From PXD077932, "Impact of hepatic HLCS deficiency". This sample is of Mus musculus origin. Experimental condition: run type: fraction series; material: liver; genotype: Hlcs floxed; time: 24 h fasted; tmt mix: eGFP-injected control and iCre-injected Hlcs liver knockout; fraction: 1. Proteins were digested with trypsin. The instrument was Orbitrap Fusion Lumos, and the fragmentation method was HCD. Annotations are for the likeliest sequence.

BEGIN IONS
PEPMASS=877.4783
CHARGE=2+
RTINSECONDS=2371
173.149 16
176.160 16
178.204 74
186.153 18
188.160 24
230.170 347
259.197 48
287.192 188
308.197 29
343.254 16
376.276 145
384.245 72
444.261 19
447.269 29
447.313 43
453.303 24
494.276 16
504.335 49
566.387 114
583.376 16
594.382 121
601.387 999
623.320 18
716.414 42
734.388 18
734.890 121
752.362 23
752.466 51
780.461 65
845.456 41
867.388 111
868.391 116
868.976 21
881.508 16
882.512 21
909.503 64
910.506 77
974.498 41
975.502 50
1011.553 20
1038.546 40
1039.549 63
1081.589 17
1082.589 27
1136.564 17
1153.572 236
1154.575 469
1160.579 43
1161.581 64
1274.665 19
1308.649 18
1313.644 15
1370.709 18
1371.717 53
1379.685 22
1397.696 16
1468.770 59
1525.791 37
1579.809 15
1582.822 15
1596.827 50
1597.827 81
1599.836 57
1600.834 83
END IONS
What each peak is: {"y1+ +K[+229.1629]": 376.276, "y2+ +A": 447.313, "y3+ +G": 504.335, "y4+ +P": 601.387, "y5+ +D": 716.414, "y6+ +E": 845.456, "y7+ +E": 974.498, "y8+ +W": 1160.579, "y10+ +PL": 1370.709, "y11++ +P": 734.388, "b1+ +[+229.1629]-G": 287.192, "b2+ +P": 384.245, "b4+ +PL": 594.382, "b5+ +W": 780.461, "b6+ +E": 909.503, "b7+ +E": 1038.546, "b8+ +D": 1153.572, "y4-H2O+": 583.376, "a1+": 259.197, "a3+": 453.303, "a4+": 566.387, "a5+": 752.466, "a6+": 881.508, "internal PPL": 308.197, "internal PPLW": 494.276, "internal PPLWE": 623.320, "internal PPLWEE": 752.362, "intact tag": 230.170, "y7+ 13C": 975.502}
Putative IDs:
#1 [+229.1629]-GPPLWEEDPGAK[+229.1629]	0.99
Modified residues: a TMT 6/10/11-plex tag on the N-terminus and a TMT 6/10/11-plex tag on K12 | Calculated monoisotopic mass: 1752.9452 Da | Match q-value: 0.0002 | Taxon: Mus musculus